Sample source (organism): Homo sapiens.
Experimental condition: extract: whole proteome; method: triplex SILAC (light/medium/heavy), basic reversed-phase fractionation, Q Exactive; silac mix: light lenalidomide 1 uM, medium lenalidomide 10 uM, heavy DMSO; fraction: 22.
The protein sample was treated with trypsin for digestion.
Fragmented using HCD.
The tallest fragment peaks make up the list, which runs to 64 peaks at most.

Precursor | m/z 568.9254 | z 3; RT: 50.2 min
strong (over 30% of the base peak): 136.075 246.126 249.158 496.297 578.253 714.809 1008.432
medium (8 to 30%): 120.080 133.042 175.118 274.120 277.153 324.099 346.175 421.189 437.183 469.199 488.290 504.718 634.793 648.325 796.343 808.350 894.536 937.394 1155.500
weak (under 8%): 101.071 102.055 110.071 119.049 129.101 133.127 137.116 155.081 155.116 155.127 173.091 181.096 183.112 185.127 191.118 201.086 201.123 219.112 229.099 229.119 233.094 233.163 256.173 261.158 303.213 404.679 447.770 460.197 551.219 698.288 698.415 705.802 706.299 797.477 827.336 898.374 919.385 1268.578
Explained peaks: 175.118 y1+ +R, 303.213 y2+ +K, 488.290 y4+ +GQ, 648.325 y5+ +C(cam), 808.350 y6+ +C(cam), 404.679 y6++, 937.394 y7+ +E, 469.199 y7++, 1008.432 y8+ +A, 504.718 y8++, 1155.500 y9+ +F, 578.253 y9++, 1268.578 y10+ +L, 634.793 y10++, 714.809 y11++ +C(cam), 796.343 y12++ +Y, 277.153 b2+ +LY, 437.183 b3+ +C(cam), 919.385 y7-H2O+, 460.197 y7-H2O++, 705.802 y11-H2O++, 706.299 y11-NH3++, 249.158 a2+, 173.091 internal AE-CO, 191.118 internal FA-CO, 201.086 internal AE, 219.112 internal FA, 233.163 internal LF-CO, 246.126 internal C(cam)L-CO, 261.158 internal LF, 274.120 internal C(cam)L, 324.099 internal YC(cam), 421.189 internal C(cam)LF, 101.071 imm. Q, 102.055 imm. E, 120.080 imm. F, 133.042 imm. C(cam), 136.075 imm. Y
Interpretation: LYC(cam)LFAEC(cam)C(cam)GQKR, probability 0.99
Modified residues: carbamidomethylation on C3, carbamidomethylation on C8 and carbamidomethylation on C9
Formula: C72H113N21O21S3
Calculated mass: 1703.7582 Da
Bond coverage: 11 of 12
Source protein: Torsin-1A (TOR1A, O14656)
Location: 42-54
Protein's organism: Homo sapiens
Observed mass: 1703.754 Da